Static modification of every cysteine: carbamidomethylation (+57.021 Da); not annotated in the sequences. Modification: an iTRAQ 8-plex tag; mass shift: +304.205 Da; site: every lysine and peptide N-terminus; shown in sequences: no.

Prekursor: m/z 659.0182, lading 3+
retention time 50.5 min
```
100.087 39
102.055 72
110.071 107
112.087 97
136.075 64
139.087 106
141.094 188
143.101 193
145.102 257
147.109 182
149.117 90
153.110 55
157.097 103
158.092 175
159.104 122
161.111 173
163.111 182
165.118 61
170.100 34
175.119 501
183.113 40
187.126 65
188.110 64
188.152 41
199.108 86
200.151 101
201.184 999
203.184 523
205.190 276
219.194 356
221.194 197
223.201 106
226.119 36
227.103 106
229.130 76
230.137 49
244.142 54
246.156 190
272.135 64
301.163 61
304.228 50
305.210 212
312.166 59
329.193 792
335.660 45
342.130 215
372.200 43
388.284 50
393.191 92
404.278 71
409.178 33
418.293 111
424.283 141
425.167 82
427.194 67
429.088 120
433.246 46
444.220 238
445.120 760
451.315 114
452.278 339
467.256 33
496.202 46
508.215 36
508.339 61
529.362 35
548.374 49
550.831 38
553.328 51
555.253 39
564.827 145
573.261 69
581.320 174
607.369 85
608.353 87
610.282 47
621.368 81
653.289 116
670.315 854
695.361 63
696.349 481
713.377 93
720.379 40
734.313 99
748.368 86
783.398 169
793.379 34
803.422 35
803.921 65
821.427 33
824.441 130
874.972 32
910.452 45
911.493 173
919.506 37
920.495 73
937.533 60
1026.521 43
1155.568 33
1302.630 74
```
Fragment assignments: {"175.119": "y1+ +R", "246.156": "y2+ +A", "393.191": "y3+ +M(+15.99)", "508.215": "y4+ +D", "734.313": "y6+ +PE", "452.278": "b1+ +F", "581.320": "b2+ +E", "696.349": "b3+ +D", "564.827": "b4++ +K", "621.368": "b5++ +L", "158.092": "y1-NH3+", "229.130": "y2-NH3+", "329.193": "y3-CH4SO+", "444.220": "y4-CH4SO+", "573.261": "y5-CH4SO+", "670.315": "y6-CH4SO+", "783.398": "y7-CH4SO+", "424.283": "a1+", "553.328": "a2+", "102.055": "immonium E", "112.087": "immonium R-NH3", "305.210": "cleaved tag"}
Candidate: FEDKLPEDM(+15.99)AR
Probability correct: 99%
Lower-ranked matches: none in contention
Elemental formula: C72[13C]14H139N21[15N]2O27S | Calculated mass: 1974.0342 Da | Mass error: -0.7 ppm | Intensity explained: 37% | Cleavages seen: 9 of 10 | Protein: Serine/threonine-protein kinase MRCK beta (Cdc42bpb, Q7TT49) | Residues: 168-178 | Precursor neutral mass: 1974.033 Da

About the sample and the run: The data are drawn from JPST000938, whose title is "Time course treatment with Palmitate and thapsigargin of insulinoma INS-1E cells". The specimen is from Rattus rattus. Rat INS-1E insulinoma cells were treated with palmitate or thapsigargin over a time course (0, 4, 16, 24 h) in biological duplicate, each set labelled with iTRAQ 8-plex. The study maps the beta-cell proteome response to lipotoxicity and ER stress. The sample: material: INS-1E insulinoma cells; strain: INS-1E. The protease used was trypsin. For these measurements the instrument was LTQ Orbitrap Velos and fragmentation was done by HCD.